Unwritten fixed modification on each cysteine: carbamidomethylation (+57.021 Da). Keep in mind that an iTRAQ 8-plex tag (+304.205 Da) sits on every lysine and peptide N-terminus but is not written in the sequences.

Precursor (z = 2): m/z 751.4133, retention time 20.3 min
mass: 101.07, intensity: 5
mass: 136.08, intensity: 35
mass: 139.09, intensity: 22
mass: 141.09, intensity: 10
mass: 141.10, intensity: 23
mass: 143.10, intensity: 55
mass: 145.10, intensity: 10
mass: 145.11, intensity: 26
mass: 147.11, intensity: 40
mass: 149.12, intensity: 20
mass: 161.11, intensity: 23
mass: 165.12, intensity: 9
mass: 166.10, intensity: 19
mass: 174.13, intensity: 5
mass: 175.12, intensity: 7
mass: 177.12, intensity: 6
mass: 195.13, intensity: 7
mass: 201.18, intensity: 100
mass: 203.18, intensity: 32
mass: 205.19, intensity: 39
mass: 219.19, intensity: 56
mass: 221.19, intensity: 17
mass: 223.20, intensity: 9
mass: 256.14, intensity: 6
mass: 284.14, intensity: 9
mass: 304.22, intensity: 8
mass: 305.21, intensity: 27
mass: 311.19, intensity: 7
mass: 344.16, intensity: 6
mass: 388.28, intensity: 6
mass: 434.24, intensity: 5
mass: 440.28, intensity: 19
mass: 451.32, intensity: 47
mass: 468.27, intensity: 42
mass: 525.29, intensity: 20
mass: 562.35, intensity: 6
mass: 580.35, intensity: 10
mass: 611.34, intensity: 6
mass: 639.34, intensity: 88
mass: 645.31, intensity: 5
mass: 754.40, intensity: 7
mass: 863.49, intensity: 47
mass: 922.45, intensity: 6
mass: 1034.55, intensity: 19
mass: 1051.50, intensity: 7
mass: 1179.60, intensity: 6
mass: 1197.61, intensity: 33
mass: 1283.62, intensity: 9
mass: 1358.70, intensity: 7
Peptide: YGNPWEK - 95%
Chemical formula: C56[13C]14H104N16[15N]2O18
Precursor error: -4.4 ppm
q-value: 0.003
Order not fixed by the main ion series: P4-W5
Matched peaks:
mass: 101.07, intensity: 5, annotation: n/a
mass: 136.08, intensity: 35, annotation: Y immonium
mass: 139.09, intensity: 22, annotation: n/a
mass: 141.09, intensity: 10, annotation: n/a
mass: 141.10, intensity: 23, annotation: n/a
mass: 143.10, intensity: 55, annotation: n/a
mass: 145.10, intensity: 10, annotation: n/a
mass: 145.11, intensity: 26, annotation: n/a
mass: 147.11, intensity: 40, annotation: n/a
mass: 149.12, intensity: 20, annotation: n/a
mass: 161.11, intensity: 23, annotation: n/a
mass: 165.12, intensity: 9, annotation: n/a
mass: 166.10, intensity: 19, annotation: n/a
mass: 174.13, intensity: 5, annotation: n/a
mass: 175.12, intensity: 7, annotation: n/a
mass: 177.12, intensity: 6, annotation: n/a
mass: 195.13, intensity: 7, annotation: n/a
mass: 201.18, intensity: 100, annotation: n/a
mass: 203.18, intensity: 32, annotation: n/a
mass: 205.19, intensity: 39, annotation: n/a
mass: 219.19, intensity: 56, annotation: n/a
mass: 221.19, intensity: 17, annotation: n/a
mass: 223.20, intensity: 9, annotation: n/a
mass: 256.14, intensity: 6, annotation: n/a
mass: 284.14, intensity: 9, annotation: n/a
mass: 304.22, intensity: 8, annotation: n/a
mass: 305.21, intensity: 27, annotation: tag ion
mass: 311.19, intensity: 7, annotation: n/a
mass: 344.16, intensity: 6, annotation: n/a
mass: 388.28, intensity: 6, annotation: n/a
mass: 434.24, intensity: 5, annotation: n/a
mass: 440.28, intensity: 19, annotation: a1+
mass: 451.32, intensity: 47, annotation: y1+
mass: 468.27, intensity: 42, annotation: b1+
mass: 525.29, intensity: 20, annotation: b2+
mass: 562.35, intensity: 6, annotation: y2-H2O+
mass: 580.35, intensity: 10, annotation: y2+
mass: 611.34, intensity: 6, annotation: a3+
mass: 639.34, intensity: 88, annotation: b3+
mass: 645.31, intensity: 5, annotation: n/a
mass: 754.40, intensity: 7, annotation: n/a
mass: 863.49, intensity: 47, annotation: y4+
mass: 922.45, intensity: 6, annotation: b5+
mass: 1034.55, intensity: 19, annotation: y6+
mass: 1051.50, intensity: 7, annotation: b6+
mass: 1179.60, intensity: 6, annotation: n/a
mass: 1197.61, intensity: 33, annotation: n/a
mass: 1283.62, intensity: 9, annotation: n/a
mass: 1358.70, intensity: 7, annotation: n/a

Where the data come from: Peptides were generated by digestion with trypsin. Mass spectrometer: Q Exactive.